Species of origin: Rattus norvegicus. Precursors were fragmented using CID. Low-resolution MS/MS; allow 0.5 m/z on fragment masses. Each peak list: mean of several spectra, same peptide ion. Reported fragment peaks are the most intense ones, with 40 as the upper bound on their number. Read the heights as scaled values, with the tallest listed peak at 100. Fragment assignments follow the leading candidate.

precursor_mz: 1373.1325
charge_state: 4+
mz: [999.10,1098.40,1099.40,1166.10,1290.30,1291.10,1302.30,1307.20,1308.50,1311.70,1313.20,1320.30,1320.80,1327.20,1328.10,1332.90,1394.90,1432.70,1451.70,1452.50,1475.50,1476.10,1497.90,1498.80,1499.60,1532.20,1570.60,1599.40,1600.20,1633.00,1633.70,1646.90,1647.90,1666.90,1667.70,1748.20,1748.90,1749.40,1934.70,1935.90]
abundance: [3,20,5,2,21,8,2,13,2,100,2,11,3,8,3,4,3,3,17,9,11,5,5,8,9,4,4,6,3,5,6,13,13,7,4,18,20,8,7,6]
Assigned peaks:
m/z 1320.80: y22++
m/z 1497.90: y25++
m/z 1646.90: y28++
m/z 1098.40: y28+++
m/z 1934.70: y33++
m/z 1290.30: y33+++
m/z 1332.90: y34+++
m/z 1394.90: y35+++
m/z 1451.70: y37+++
m/z 1475.50: y38+++
m/z 1498.80: y39+++
m/z 1633.00: y43+++
m/z 1308.50: b13+
m/z 1748.20: y30++ or y46+++
Top candidate: FTPFTTSDVAAGLWQPYLSDPSNPQEAEWNQQTFDHLQSC(cam)LHSPNAEK [0.90]
Backbone bonds with an ion: 10 of 47 | Protein: D-amino-acid oxidase (Dao, O35078)